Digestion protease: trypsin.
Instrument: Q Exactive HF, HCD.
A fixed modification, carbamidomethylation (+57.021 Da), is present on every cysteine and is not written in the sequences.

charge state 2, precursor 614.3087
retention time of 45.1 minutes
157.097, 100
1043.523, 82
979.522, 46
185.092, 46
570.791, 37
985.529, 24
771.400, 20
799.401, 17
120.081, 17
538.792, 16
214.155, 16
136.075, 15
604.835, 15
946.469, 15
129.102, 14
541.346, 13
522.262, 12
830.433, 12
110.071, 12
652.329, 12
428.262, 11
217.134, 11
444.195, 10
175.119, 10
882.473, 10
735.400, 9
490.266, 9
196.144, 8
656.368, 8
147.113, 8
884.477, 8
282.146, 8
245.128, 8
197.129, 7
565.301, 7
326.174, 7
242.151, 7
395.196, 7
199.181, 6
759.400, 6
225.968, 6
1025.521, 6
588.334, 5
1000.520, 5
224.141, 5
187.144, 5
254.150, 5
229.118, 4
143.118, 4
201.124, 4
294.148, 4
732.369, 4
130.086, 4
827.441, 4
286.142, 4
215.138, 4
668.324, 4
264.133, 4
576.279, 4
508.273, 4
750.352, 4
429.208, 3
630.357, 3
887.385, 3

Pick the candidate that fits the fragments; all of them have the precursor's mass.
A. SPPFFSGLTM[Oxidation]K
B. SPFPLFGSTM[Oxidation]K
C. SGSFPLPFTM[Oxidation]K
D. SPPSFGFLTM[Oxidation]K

Option: A; peptide: SPPFFSGLTM[Oxidation]K. Matched b and y fragment ions: 15 for A, 9 for B, 4 for C and 10 for D.

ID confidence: almost certain, 99%
Assigned peaks:
ion	m/z
y1	147.113
y2	294.148
y3	395.196
y4	508.273
y5	565.301
y6	652.329
y7	799.401
y8	946.469
y9	1043.523
y9(2+)	522.262
y10(2+)	570.791
b2	185.092
b3	282.146
b4	429.208
b5	576.279
y1-18	129.102
y1-17	130.086
y4-18	490.266
y6-64	588.334
y7-64	735.400
y8-64	882.473
y9-64	979.522
y9-18	1025.521
y10-64(2+)	538.792
b3-18	264.133
a2	157.097
a3	254.150
int LT-28	187.144
int LT-18	197.129
int LT	215.138
int PF-28	217.134
int PF	245.128
imm F	120.081